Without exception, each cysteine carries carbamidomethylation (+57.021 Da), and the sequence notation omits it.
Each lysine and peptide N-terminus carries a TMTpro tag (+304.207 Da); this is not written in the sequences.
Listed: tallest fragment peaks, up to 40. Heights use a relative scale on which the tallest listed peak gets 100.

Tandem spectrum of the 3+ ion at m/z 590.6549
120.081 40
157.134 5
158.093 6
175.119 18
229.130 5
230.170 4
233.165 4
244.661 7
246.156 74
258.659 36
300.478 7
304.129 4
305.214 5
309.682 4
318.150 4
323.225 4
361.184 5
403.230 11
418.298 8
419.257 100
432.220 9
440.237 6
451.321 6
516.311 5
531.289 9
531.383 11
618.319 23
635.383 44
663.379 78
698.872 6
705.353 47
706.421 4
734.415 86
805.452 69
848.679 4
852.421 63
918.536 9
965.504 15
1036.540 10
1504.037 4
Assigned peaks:
immonium F	120.081
y1-17	158.093
y1	175.119
y2-17	229.130
y2	246.156
cleaved tag	305.214
y3	361.184
b1	419.257
y4	432.220
b2	516.311
y5	531.289
y6	618.319
a3	635.383
b3	663.379
y7	705.353
a4	706.421
b4	734.415
b5	805.452
y8	852.421
b6	918.536
y9	965.504
y10	1036.540
Shortlist:
1. NPFAALFSSVADAR, high
Modified residues: only the fixed ones
Elemental formula: C74[13C]7H125N19[15N]2O23
Calculated monoisotopic mass: 1768.9433 Da
Matched intensity: 84%
Backbone bonds with an ion: 13 of 13
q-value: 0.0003
Neutral mass: 1768.943 Da
Residues whose order the peaks leave open: none

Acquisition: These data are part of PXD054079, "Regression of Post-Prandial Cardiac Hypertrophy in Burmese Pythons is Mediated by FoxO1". The sample originates from Python bivittatus. Conditions of this sample: material: heart ventricle tissue; mixed: pooled feeding timepoints (TMT multiplex). Protein cleavage by trypsin. The mass spectrometer was Q Exactive HF-X. The peak lists were processed by MaxQuant, which moves fragments of known charge to their 1+ m/z.